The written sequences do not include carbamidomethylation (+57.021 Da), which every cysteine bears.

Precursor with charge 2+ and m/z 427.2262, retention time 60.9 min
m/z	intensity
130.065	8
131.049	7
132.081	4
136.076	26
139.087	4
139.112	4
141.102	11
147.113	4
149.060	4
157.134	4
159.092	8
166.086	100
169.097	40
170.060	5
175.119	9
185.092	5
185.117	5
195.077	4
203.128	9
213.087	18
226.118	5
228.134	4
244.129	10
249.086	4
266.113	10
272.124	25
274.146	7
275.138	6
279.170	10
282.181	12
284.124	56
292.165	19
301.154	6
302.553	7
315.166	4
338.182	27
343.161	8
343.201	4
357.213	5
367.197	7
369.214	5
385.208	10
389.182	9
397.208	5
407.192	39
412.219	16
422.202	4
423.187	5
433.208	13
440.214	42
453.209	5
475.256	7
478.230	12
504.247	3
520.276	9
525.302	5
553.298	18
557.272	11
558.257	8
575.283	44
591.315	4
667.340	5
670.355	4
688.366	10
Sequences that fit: {"YKDPAIF": "secure"}
Modifications: none | Intensity explained: 47% | Bond coverage: 5 of 6 | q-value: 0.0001 | Protein match: Protein ta (KK1_023421, A0A151T1W8) | Position in protein: 272-278 | Protein's organism: Cajanus cajan
Marked peaks: y(1) at 166.086, y(2) at 279.170, b(2) at 292.165, b(3) at 407.192, b(4) at 504.247, b(5) at 575.283, b(6) at 688.366, b(2)-NH3 at 275.138, b(3)-H2O at 389.182, b(5)-H2O at 557.272, b(5)-NH3 at 558.257, b(6)-H2O at 670.355, int. PAI at 282.181, int. DPA at 284.124, int. DPAI at 397.208, int. KDPA at 412.219, immonium Y at 136.076

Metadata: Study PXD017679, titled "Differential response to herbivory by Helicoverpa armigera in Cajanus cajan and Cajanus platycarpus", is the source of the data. The sample is from Cajanus cajan. The digesting enzyme was trypsin. The mass spectrometer was Q Exactive HF.